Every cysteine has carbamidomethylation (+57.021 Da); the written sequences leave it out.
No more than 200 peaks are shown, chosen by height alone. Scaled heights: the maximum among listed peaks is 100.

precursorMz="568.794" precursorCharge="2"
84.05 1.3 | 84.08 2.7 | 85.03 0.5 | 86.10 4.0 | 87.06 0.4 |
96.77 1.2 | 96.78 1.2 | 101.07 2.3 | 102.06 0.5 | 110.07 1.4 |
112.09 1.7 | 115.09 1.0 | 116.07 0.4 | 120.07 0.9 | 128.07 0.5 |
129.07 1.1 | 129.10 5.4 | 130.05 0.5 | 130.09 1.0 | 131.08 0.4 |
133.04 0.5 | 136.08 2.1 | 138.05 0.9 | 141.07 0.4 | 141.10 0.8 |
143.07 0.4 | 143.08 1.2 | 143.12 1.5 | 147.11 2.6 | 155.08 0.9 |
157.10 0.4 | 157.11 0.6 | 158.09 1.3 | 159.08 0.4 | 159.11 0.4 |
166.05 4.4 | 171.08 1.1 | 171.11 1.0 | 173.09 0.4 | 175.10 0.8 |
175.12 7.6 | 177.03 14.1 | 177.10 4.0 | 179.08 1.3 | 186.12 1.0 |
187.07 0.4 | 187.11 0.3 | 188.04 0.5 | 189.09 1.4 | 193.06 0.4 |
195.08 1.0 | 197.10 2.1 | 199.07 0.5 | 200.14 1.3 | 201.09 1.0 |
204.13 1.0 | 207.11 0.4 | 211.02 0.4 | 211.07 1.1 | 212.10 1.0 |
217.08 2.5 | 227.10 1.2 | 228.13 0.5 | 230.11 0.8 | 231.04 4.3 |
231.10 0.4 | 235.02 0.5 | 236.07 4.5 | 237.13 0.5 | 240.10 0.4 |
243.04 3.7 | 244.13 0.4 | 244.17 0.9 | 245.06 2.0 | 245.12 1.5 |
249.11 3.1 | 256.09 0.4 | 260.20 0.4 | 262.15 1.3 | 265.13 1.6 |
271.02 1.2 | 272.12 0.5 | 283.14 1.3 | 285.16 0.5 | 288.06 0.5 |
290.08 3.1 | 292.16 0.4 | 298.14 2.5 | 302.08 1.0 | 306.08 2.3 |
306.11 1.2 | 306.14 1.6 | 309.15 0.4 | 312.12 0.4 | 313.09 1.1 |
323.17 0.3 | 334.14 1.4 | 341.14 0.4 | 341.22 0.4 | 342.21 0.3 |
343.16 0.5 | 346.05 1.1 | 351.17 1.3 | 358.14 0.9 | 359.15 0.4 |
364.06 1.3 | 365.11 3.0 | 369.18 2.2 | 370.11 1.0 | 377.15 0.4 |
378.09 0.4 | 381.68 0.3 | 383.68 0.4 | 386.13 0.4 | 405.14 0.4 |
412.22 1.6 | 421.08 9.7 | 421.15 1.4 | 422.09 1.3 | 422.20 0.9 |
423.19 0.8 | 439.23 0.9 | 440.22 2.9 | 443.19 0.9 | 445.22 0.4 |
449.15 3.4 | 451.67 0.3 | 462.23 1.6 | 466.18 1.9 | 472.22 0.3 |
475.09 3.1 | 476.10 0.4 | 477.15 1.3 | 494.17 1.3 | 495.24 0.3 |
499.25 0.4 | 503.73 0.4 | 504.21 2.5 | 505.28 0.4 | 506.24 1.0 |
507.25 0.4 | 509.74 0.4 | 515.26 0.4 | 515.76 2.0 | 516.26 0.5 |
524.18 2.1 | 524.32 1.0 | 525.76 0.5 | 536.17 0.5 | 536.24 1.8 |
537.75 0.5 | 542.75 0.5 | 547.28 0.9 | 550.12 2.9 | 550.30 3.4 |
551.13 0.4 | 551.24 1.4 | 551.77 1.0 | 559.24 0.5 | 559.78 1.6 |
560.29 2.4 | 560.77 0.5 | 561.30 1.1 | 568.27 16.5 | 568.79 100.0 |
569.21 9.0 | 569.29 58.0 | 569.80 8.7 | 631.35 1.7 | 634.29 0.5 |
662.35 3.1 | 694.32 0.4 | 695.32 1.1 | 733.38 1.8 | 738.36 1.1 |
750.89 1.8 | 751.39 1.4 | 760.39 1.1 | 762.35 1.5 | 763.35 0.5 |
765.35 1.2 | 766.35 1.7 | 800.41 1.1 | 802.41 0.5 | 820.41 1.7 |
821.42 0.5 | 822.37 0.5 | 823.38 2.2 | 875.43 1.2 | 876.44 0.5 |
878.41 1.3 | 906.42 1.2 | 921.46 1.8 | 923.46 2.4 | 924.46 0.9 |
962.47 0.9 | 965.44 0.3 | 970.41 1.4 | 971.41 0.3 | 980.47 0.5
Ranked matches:
1. GRYEQQISR [secure, 99%]
Modifications: none; Molecular formula: C47H77N17O16; Monoisotopic mass: 1135.5734 Da; Matched intensity: 47%; Observed mass: 1135.573 Da; Residues whose order the peaks leave open: G1-R2
Ions assigned: y1 at 175.12 | y2 at 262.15 | y5 at 631.35 | y6 at 760.39 | y7 at 923.46 | y7^2 at 462.23 | b4 at 506.24 | b5 at 634.29 | b6 at 762.35 | b6^2 at 381.68 | b7 at 875.43 | b8 at 962.47 | y1-H2O at 157.11 | y1-NH3 at 158.09 | y2-NH3 at 245.12 | y7-NH3 at 906.42 | b2-NH3 at 197.10 | precursor-H2O^2 at 559.78 | precursor-NH3^2 at 560.29 | precursor^2 at 568.79 | imm(E-H2O) at 84.05 | imm(L/I) at 86.10 | imm(Q) at 101.07 | imm(E) at 102.06 | imm(R-NH3) at 112.09 | imm(Y) at 136.08 | b4 13C at 507.25 | precursor^2 13C at 569.29 | precursor^2 13C2 at 569.80 | b6 13C at 763.35 | b7 13C at 876.44 | y7 13C at 924.46
Likely co-fragmented peptide: TDTSATVEASR, 2+, precursor 569.28. Ions: b2 at 217.08 | y5 at 561.30 | y6 at 662.35 | y7 at 733.38 | y8 at 820.41 | y9 at 921.46

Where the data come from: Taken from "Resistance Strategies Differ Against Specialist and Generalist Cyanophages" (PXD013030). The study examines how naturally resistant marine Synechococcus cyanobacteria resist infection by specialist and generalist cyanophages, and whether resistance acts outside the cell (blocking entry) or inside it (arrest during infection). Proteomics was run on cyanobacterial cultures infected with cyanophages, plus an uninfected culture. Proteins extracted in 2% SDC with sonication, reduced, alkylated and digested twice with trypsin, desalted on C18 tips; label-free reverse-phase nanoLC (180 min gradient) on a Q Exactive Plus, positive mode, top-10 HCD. Sample conditions: organism: Synechococcus; treatment: cyanophage infection. Digestion enzyme: trypsin. The peptide ions were fragmented by HCD.